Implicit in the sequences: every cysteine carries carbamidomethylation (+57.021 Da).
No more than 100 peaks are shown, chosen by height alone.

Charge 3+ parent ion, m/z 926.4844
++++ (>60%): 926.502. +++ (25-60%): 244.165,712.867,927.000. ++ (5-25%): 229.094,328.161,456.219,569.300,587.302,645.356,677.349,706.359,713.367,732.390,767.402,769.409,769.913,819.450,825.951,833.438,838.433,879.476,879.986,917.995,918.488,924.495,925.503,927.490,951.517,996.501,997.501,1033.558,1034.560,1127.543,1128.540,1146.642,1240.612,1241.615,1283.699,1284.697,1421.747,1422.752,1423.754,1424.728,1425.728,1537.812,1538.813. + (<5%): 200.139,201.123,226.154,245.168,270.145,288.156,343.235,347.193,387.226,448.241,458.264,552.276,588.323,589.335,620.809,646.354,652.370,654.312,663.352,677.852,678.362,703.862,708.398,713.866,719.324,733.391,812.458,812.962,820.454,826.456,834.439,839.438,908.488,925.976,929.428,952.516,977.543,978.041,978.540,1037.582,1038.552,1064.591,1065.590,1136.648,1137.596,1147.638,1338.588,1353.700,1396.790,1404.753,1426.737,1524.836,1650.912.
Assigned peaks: 244.17: y2+ +PK; 343.24: y3+ +V; 645.36: y7+; 732.39: y8+ +S; 833.44: y9+ +T; 996.50: y10+ +Y; 1127.54: y11+ +M; 288.16: b3+ +SSI; 387.23: b4+ +V; 458.26: b5+ +A; 587.30: b6+ +E; 1240.61: b12+; 620.81: b12++; 1353.70: b13+ +I; 677.35: b13++; 1424.73: b14+ +A; 712.87: b14++; 1537.81: b15+ +I; 769.41: b15++; 1650.91: b16+ +I; 825.95: b16++; 226.15: y2-H2O+; 270.15: b3-H2O+; 569.30: b6-H2O+; 703.86: b14-H2O++; 201.12: internal SI; 654.31: internal PPKTDD; 245.17: y2+ iso1; 646.35: y7+ iso1; 677.85: b13++ iso1; 713.37: b14++ iso1; 713.87: b14++ iso2; 733.39: y8+ iso1; 769.91: b15++ iso1; 826.46: b16++ iso1; 834.44: y9+ iso1; 997.50: y10+ iso1; 1128.54: y11+ iso1; 1241.62: b12+ iso1; 1425.73: b14+ iso1; 1426.74: b14+ iso2; 1538.81: b15+ iso1
Peptide call: SSIVAEPPKTDDIAIIMYTSGSTGVPK (0.99)
Elemental formula: C122H201N29O42S; Matched intensity: 42%; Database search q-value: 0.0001; From protein: long-chain-fatty-acid--CoA ligase (PSYICH_LOCUS6098, A0A9P0CQP0); Residues: 269-295; Protein's organism: Psylliodes chrysocephalus; Observed mass: 2776.431 Da
Likely co-fragmented peptide: NNVQIHLPLDFITAEK [z=2] - 229.09: b2+; 328.16: b3+; 347.19: y3+; 448.24: y4+; 456.22: b4+; 706.36: b6+; 708.40: y6+; 819.45: b7+; 1033.56: y9+; 1146.64: y10+; 1283.70: y11+; 1396.79: y12+; 1524.84: y13+

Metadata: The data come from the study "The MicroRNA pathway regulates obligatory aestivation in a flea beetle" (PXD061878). The sample comes from Psylliodes chrysocephalus. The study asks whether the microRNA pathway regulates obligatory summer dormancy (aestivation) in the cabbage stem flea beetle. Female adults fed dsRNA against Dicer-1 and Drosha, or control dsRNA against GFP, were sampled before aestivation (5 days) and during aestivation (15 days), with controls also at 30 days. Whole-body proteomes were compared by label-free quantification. The sample: material: whole body, adult females (pool of 4). Proteolysis was carried out with trypsin. Instrument: Q Exactive, HCD.